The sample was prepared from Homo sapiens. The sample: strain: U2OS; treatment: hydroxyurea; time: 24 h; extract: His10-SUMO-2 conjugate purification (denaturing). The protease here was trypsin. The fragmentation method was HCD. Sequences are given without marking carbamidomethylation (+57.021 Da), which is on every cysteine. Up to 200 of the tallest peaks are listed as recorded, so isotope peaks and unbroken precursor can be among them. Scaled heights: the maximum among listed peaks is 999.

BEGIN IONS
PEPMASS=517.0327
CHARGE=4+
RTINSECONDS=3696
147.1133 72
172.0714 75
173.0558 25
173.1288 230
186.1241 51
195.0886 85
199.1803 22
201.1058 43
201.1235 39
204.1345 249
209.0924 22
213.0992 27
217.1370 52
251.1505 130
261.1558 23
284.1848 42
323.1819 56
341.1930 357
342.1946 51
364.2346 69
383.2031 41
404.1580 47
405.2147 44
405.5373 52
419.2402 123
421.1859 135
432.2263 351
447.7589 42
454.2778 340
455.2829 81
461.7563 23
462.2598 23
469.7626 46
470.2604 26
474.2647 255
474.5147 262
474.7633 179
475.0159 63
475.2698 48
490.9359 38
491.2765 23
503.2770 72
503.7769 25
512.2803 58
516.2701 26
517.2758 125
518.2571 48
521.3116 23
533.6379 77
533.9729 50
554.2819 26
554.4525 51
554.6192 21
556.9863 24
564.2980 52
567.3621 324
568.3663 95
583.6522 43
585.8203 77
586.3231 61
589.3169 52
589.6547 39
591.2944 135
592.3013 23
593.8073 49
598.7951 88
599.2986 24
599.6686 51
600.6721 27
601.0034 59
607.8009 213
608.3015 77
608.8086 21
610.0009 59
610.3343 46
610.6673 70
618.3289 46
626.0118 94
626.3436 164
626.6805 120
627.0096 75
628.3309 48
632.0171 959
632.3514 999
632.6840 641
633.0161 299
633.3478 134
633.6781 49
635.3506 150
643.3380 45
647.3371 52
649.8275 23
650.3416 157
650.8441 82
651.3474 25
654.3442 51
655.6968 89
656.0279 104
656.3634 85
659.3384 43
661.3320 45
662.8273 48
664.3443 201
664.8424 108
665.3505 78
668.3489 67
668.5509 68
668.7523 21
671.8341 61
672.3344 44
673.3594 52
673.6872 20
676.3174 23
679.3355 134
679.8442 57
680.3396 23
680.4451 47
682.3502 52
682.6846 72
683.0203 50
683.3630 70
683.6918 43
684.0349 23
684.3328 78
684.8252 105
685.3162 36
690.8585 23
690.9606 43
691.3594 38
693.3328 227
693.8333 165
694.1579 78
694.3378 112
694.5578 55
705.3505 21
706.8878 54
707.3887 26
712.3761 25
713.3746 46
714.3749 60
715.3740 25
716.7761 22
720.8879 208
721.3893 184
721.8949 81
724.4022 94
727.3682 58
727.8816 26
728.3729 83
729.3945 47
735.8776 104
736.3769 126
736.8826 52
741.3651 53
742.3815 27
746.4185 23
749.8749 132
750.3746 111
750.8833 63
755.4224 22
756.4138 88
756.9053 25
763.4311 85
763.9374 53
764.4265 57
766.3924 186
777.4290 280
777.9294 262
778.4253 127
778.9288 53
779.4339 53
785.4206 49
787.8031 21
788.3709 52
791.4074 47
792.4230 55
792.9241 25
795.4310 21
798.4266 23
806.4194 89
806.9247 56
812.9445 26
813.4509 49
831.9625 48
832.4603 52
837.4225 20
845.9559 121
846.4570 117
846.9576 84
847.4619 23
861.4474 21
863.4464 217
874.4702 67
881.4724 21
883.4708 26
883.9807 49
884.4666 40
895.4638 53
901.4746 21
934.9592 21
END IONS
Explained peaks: 147.1133 y1, 204.1345 y2, 341.1930 y3, 454.2778 y4, 567.3621 y5, 284.1848 y5^2, 680.4451 y6, 585.8203 y10^2, 643.3380 y11^2, 599.6686 y15^3, 632.0171 y16^3, 474.2647 y16^4, 655.6968 y17^3, 172.0714 b2, 895.4638 b8, 693.3328 b12^2, 749.8749 b13^2, 806.4194 b14^2, 186.1241 y2-H2O, 323.1819 y3-H2O, 684.3328 b12-H2O^2, 684.8252 b12-NH3^2, 741.3651 b13-NH3^2, 364.2346 LLH internal, 383.2031 PER internal, 724.4022 PERILD internal, 342.1946 y3 iso1, 455.2829 y4 iso1, 474.5147 y16^4 iso1, 474.7633 y16^4 iso2, 475.0159 y16^4 iso3, 568.3663 y5 iso1, 586.3231 y10^2 iso1, 632.3514 y16^3 iso1, 632.6840 y16^3 iso2, 633.0161 y16^3 iso3, 656.0279 y17^3 iso1, 656.3634 y17^3 iso2, 693.8333 b12^2 iso1, 694.3378 b12^2 iso2, 750.3746 b13^2 iso1, 750.8833 b13^2 iso2, 806.9247 b14^2 iso1
ID: [Carbamyl]-GAPERILDRCSSILLHGK
Estimated probability: 0.99
Mods: carbamylation on the N-terminus
Molecular formula: C87H149N29O27S
Error: +5.7 ppm
Protein match: Sodium/potassium-transporting ATPase subunit alpha-1 (ATP1A1, P05023)
Position in protein: 509-526
Organism: Homo sapiens
Observed mass: 2064.102 Da
Order not fixed by the main ion series: E4-L7, R9-S12